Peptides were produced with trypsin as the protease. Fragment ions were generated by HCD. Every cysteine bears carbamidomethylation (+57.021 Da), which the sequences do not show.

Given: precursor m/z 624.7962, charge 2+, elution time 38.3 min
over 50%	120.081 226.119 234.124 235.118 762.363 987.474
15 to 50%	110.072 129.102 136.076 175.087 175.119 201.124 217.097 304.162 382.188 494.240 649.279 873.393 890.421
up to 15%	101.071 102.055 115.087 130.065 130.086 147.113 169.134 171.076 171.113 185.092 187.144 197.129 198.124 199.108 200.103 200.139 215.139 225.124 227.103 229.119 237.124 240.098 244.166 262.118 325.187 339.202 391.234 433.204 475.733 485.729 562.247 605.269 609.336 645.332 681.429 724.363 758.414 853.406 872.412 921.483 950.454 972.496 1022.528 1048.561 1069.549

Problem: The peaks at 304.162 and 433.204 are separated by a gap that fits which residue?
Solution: The spacing comes out at 129.042. That corresponds to glutamate (E), residue mass 129.043.

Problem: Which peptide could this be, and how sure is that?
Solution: NFPQLSEEER, 0.99

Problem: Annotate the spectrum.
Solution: {"immonium Q": 101.071, "immonium E": 102.055, "immonium F": 120.081, "y1": 175.119, "internal PQ-CO": 198.124, "internal LS": 201.124, "internal PQ": 226.119, "a2": 234.124, "b2": 262.118, "y2": 304.162, "internal PQL": 339.202, "y3": 433.204, "y8-NH3(2+)": 485.729, "y8(2+)": 494.240, "y4": 562.247, "y5": 649.279, "y6": 762.363, "y7-H2O": 872.412, "y7-NH3": 873.393, "y7": 890.421, "y8": 987.474}

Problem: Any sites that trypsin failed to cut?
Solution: Zero missed sites.

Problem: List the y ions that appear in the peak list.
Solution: y1, y2, y3, y4, y5, y6, y7 and y8.

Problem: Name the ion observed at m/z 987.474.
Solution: m/z 987.474 is labelled y8, which refers to the last 8 residues (PQLSEEER), charge 1+.

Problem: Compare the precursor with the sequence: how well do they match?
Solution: Calculation gives m/z 624.7964, hence an error of -0.3 ppm.